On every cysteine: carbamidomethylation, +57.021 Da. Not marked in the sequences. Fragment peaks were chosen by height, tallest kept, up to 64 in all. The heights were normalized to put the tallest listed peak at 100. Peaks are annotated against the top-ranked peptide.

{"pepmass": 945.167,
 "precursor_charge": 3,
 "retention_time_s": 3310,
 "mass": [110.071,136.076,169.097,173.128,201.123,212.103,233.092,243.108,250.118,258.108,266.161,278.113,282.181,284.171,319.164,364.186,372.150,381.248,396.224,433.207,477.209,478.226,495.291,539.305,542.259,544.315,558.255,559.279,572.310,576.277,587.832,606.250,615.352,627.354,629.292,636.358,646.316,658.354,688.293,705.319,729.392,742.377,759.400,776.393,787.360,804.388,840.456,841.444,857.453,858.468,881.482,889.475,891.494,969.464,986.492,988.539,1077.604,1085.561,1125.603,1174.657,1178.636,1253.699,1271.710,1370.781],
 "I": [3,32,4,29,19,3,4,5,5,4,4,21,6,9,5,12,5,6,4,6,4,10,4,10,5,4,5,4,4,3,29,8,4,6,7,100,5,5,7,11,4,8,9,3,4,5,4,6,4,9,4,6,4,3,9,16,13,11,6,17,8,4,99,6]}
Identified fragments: 284.171 is y2; 881.482 is y7; 1077.604 is y9; 539.305 is y9++; 1174.657 is y10; 587.832 is y10++; 1271.710 is y11; 636.358 is y11++; 1370.781 is y12; 1178.636 is y21++; 201.123 is b2; 364.186 is b3; 478.226 is b4; 646.316 is b6; 759.400 is b7; 858.468 is b8; 266.161 is y2-H2O; 1253.699 is y11-H2O; 627.354 is y11-H2O++; 558.255 is b5-NH3; 629.292 is b6-NH3; 742.377 is b7-NH3; 840.456 is b8-H2O; 841.444 is b8-NH3; 173.128 is a2; 169.097 is internal PA; 212.103 is internal NP; 243.108 is internal NQ; 250.118 is internal YN-CO; 258.108 is internal QE; 278.113 is internal YN; 282.181 is internal PAI; 372.150 is internal NQE; 381.248 is internal PAIV; 396.224 is internal NPAI; 477.209 is internal YANQ; 544.315 is internal PAIVY; 615.352 is internal PAIVYA; 110.071 is imm H; 136.076 is imm Y
Peptide candidates:
  SLYNPAIVYANQEVPPPVEQQLVHK (confidence 99%)
Theoretical neutral mass: 2832.4810 Da; Observed mass: 2832.479 Da; Residues the ladder does not order: S1-L2, P5-A6, Y9-E13, P17-V18, E19-V23, H24-K25

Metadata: This sample is of Homo sapiens origin. Fragmentation = HCD.